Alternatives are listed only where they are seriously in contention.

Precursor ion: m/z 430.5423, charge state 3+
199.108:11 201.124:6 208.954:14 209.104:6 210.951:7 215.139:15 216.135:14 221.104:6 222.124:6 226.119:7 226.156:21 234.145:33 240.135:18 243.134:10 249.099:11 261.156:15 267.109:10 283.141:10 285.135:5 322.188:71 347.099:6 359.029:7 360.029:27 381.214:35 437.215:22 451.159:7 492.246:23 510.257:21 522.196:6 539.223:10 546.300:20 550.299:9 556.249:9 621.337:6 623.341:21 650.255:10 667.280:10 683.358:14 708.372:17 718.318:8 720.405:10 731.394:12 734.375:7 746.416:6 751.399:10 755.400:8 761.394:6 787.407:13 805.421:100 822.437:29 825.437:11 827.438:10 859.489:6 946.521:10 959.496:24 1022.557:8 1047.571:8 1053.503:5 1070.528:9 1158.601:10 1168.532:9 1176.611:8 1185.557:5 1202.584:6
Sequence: SNEHAQLEFSK
Reliability: 0.99
PTMs: none; Monoisotopic mass: 1288.6048 Da; Precursor mass error: +0.2 ppm; Matched intensity: 36%; Bond coverage: 8 of 10; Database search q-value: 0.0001; From protein: Intracellular protein transport protein USO1 (USO1, P25386); Protein positions: 363-373; Protein's organism: Saccharomyces cerevisiae; Residues whose order the peaks leave open: N2-E3, S10-K11
Annotation: 209.10 = internal HA, 215.14 = internal LE-CO, 216.14 = y2-H2O, 234.15 = y2, 243.13 = internal LE, 249.10 = internal EH-H2O, 267.11 = internal EH, 381.21 = y3, 451.16 = b4-NH3, 492.25 = y4-H2O, 510.26 = y4, 522.20 = b5-NH3, 539.22 = b5, 623.34 = y5, 650.26 = b6-NH3, 667.28 = b6, 734.38 = y6-NH3, 751.40 = y6, 822.44 = y7, 959.50 = y8, 1070.53 = y9-H2O, 1185.56 = y10-NH3, 1202.58 = y10

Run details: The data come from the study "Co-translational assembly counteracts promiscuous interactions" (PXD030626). The material is from Saccharomyces cerevisiae. Recorded for this sample: material: affinity pull-down eluate. Enzymatic digestion was performed using trypsin. The mass spectrometer was Orbitrap Fusion Lumos. These are deconvoluted peaks, so an ion of higher charge, the precursor included, can appear at its 1+ m/z.